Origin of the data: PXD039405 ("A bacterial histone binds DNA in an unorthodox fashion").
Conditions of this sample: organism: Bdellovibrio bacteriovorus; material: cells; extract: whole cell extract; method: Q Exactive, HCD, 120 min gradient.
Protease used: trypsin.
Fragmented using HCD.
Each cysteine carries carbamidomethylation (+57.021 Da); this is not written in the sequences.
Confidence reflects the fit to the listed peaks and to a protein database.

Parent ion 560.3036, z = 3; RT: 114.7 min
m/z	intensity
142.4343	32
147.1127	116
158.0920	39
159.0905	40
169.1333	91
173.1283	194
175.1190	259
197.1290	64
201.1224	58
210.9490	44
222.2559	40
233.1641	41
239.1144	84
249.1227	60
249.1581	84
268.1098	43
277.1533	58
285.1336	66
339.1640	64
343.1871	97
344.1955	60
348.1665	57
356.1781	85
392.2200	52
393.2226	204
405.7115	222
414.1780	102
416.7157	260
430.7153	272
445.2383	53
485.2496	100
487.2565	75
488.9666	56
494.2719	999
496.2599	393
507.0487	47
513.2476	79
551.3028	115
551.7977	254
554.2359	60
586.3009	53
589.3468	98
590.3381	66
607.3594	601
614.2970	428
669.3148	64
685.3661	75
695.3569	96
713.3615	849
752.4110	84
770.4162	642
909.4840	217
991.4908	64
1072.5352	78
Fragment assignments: 175.1190 y1 | 393.2226 y3 | 494.2719 y4 | 607.3594 y5 | 770.4162 y6 | 201.1224 b2 | 485.2496 b4 | 614.2970 b5 | 713.3615 b6 | 405.7115 b7^2 | 909.4840 b8 | 1072.5352 b9 | 158.0920 y1-17 | 589.3468 y5-18 | 590.3381 y5-17 | 752.4110 y6-18 | 695.3569 b6-18 | 173.1283 a2 | 586.3009 a5 | 685.3661 a6 | 169.1333 internal-VP-28 | 197.1290 internal-VP | 249.1227 internal-TF | 249.1581 internal-YL-28 | 277.1533 internal-YL | 285.1336 internal-FH | 414.1780 internal-FHE | 513.2476 internal-VFHE
Suggested sequence: TVFHEVPVYLTFAR
Probability: 0.99
Not ruled out: n/a
Mods: none; Elemental formula: C81H119N19O20; Calculated mass: 1677.8879 Da; Error: +0.7 ppm; Matched intensity: 70%; Cleavages seen: 10 of 13; Protein: Uncharacterized protein (Bd3433, Q6MHV2); Position in protein: 194-207; Measured neutral mass: 1677.889 Da; Residues whose order the peaks leave open: T1-V2, F3-H4, F12-A13